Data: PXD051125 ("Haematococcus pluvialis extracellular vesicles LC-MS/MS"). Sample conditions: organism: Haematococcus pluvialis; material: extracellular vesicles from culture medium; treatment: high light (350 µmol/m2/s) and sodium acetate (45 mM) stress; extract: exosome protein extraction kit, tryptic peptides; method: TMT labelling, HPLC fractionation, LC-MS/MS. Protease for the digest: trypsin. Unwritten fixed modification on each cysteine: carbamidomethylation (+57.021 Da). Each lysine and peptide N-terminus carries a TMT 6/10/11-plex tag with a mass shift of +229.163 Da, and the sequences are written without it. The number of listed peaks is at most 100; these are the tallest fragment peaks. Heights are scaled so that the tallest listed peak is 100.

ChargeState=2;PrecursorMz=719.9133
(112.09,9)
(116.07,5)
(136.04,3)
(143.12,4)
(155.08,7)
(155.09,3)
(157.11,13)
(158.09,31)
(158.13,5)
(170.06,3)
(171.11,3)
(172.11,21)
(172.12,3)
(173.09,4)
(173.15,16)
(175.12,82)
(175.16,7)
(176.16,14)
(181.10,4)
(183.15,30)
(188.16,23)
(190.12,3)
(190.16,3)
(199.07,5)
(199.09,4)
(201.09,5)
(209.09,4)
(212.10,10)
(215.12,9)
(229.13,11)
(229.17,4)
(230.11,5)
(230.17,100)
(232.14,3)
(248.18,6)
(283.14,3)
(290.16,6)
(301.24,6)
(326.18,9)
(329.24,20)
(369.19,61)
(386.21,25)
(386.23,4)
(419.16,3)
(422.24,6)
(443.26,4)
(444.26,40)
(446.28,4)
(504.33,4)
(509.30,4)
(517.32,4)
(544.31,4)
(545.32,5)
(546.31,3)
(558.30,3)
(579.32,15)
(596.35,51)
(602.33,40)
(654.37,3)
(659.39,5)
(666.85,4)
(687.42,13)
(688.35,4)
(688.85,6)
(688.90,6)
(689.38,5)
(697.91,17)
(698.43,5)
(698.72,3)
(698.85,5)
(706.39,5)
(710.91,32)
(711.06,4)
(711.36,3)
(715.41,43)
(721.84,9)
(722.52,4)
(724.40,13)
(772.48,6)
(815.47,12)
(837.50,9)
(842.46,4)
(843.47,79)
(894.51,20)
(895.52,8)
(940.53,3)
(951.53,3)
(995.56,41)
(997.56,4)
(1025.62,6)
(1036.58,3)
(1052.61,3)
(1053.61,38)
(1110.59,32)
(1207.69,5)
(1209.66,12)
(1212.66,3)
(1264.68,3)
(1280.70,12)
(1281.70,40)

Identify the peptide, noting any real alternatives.
* VDTGLQPLPGGR (99%)

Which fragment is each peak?
143.12 is internal GL-CO, 157.11 is y1-H2O, 158.09 is y1-NH3, 171.11 is internal GL, 175.12 is y1, 212.10 is internal PGG, 215.12 is y2-NH3, 230.17 is whole tag, 232.14 is y2, 290.16 is y6-NH3++, 301.24 is a1, 329.24 is b1, 369.19 is y4-NH3, 386.21 is y4, 422.24 is internal PLPGG, 444.26 is b2, 517.32 is a3, 545.32 is b3, 579.32 is y6-NH3, 596.35 is y6, 602.33 is b4, 687.42 is a5, 710.91 is parent-H2O++, 715.41 is b5, 724.40 is y7, 815.47 is a6, 837.50 is y8, 843.47 is b6, 894.51 is y9, 940.53 is b7, 995.56 is y10, 1025.62 is a8, 1036.58 is b8-NH3, 1053.61 is b8, 1110.59 is y11, 1207.69 is b10

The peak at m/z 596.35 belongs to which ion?
The ion observed at m/z 596.35 is y6. It represents the last 6 residues (PLPGGR), charge 1+.

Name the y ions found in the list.
y1, y2, y4, y6, y7, y8, y9, y10 and y11.